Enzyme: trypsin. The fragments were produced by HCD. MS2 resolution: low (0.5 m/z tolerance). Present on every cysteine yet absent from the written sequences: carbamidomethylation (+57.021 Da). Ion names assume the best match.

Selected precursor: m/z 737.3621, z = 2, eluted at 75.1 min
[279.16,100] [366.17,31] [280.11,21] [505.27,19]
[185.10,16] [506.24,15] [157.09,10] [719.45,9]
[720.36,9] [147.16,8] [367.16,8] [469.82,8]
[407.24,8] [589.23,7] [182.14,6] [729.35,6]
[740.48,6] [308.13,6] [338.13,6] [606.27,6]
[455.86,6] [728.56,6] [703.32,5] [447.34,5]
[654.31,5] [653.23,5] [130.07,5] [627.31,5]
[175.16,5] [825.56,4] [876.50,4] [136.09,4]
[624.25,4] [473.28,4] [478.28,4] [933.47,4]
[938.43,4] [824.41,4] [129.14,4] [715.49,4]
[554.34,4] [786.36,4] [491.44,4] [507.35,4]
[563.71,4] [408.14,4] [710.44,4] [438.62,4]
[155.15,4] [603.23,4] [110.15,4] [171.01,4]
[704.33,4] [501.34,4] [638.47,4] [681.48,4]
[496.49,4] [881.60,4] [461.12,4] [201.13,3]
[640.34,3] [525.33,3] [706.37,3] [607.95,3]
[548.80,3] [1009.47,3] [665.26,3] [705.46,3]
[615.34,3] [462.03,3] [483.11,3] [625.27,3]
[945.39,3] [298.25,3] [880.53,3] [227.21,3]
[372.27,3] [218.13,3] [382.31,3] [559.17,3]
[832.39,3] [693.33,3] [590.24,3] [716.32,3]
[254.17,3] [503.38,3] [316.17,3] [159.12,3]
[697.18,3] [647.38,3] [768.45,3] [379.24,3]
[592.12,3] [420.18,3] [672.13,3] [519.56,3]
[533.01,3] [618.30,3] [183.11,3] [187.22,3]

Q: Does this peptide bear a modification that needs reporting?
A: Yes. The peptide carries the following: oxidation on M6.

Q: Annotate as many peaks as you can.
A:
  279.16 y2
  366.17 y3
  505.27 b10^2
  367.16 y3+i
  407.24 b4
  182.14 y1
  308.13 b3
  136.09 Imm-Y
  478.28 a5
  938.43 b9
  824.41 b8
  710.44 b7
  110.15 Imm-H
  1009.47 b10
  379.24 a4

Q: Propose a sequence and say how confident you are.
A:
1) LGHVVM(ox)GNNAVSPY (confidence 99%)

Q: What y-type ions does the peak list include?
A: y1, y2 and y3.

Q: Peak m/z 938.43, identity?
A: The ion b9 accounts for m/z 938.43: the first 9 residues (LGHVVMGNN), charge 1+.

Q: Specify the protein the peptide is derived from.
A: Eukaryotic translation initiation factor 3 subunit E (Eif3e, P60229), residues 388 to 401.